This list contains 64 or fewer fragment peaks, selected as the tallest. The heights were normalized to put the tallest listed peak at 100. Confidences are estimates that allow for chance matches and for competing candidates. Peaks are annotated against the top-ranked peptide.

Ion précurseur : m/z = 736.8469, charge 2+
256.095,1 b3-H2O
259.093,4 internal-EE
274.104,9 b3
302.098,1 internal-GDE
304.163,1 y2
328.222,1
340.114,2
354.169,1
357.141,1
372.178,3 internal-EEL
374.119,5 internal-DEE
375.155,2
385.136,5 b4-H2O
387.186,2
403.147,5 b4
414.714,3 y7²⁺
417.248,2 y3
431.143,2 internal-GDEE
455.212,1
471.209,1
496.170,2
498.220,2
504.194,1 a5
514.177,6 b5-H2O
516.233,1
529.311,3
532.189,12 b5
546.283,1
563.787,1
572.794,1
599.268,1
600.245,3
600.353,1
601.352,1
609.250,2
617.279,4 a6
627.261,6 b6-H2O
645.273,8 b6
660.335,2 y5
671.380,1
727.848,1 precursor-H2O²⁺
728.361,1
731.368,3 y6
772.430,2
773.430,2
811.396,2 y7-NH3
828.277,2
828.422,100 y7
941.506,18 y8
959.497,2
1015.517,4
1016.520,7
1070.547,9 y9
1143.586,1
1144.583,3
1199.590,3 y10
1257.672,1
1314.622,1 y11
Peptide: TGDEELPANELER
Certainty: 0.99
Formula: C60H97N17O26; Monoisotopic mass: 1471.6791 Da; Matched intensity: 79%; Protein: Polyketide synthase type I (MXAN_3619, Q1D6B7); Protein positions: 1465-1477; Taxon: Myxococcus xanthus; Precursor neutral mass: 1471.679 Da; Order taken from the database: T1-G2, N9-E10, E12-R13
Likely also present: TLLQGGETAAPGTVR/2 at m/z 735.90, with b3 at 328.222 | y5 at 529.311 | y7 at 671.380 | y8 at 772.430 | y11 at 1015.517

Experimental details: Sample origin: Myxococcus xanthus DK 1622. The sample: strain: DK1622 background; material: cells. Digestion of the proteins employed trypsin. Instrument: Orbitrap Exploris 480 (fragmentation by HCD).